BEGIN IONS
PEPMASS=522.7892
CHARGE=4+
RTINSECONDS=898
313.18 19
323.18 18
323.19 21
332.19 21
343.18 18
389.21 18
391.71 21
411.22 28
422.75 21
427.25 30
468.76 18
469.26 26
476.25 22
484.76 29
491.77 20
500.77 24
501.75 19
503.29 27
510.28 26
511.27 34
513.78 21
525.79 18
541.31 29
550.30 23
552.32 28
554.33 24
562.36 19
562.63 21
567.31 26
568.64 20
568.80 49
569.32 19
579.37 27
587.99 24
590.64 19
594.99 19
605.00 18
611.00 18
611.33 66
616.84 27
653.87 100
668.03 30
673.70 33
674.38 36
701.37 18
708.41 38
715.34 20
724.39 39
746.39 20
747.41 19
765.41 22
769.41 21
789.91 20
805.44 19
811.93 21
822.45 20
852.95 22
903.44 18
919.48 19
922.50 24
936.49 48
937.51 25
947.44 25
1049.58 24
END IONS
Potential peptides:
1. ASVKGHTTGLSLNNERLYK | 90%
Mods: none
Molecular formula: C90H150N28O29
Cleavages seen: 8 of 18
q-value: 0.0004
From protein: Microsomal triglyceride transfer protein large subunit (Mttp, O08601)
Residues: 17-35
Organism: Mus musculus
Ion assignments: 323.19 KGH internal, 391.71 b8++, 411.22 b9-H2O++, 511.27 b11-H2O++, 568.80 y9++, 579.37 y4, 611.00 y16+++, 616.84 y10-NH3++, 653.87 y11++, 708.41 y5, 746.39 b15-H2O++, 822.45 y6, 919.48 y7-NH3, 936.49 y7, 1049.58 y8

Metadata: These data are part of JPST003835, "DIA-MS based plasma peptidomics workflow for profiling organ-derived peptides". Organism(s): Mus musculus. Recorded for this sample: material: liver; extract: endogenous peptide extract. Peptides analyzed as is, no protease digest. Spectra were acquired on timsTOF HT.